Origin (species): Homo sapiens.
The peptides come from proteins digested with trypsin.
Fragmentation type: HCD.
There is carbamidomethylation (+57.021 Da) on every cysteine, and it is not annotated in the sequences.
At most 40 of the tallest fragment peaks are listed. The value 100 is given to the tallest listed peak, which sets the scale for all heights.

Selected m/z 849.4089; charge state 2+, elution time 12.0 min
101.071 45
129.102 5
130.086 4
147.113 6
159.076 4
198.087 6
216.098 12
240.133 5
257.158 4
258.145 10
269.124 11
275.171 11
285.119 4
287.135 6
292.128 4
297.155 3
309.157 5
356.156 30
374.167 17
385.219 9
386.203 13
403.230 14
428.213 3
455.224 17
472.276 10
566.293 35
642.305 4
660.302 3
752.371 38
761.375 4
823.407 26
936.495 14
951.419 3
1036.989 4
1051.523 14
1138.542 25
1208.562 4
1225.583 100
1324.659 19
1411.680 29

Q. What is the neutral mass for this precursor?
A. 1696.803 Da, from (m/z − 1.00728) × 2.

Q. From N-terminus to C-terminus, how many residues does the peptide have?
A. 15 residues in total.

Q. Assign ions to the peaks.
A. y1+ 147.113 | y2+ 275.171 | y3+ 403.230 | y4+ 566.293 | y5+ 752.371 | y6+ 823.407 | y7+ 936.495 | y8+ 1051.523 | y9+ 1138.542 | y10+ 1225.583 | y11+ 1324.659 | y12+ 1411.680 | b2+ 159.076 | b3+ 287.135 | b4+ 374.167 | y1-H2O+ 129.102 | y1-NH3+ 130.086 | y2-H2O+ 257.158 | y2-NH3+ 258.145 | y3-H2O+ 385.219 | y3-NH3+ 386.203 | y10-NH3+ 1208.562 | y13-H2O++ 761.375 | b3-H2O+ 269.124 | b4-H2O+ 356.156 | b5-H2O+ 455.224 | internal SQ-H2O 198.087 | internal SQ 216.098 | internal YQ 292.128 | imm(Q) 101.071

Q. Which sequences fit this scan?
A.
1. ASQSVSSN(deam)LAWYQQK | 99%

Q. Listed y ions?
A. y1, y2, y3, y4, y5, y6, y7, y8, y9, y10, y11 and y12.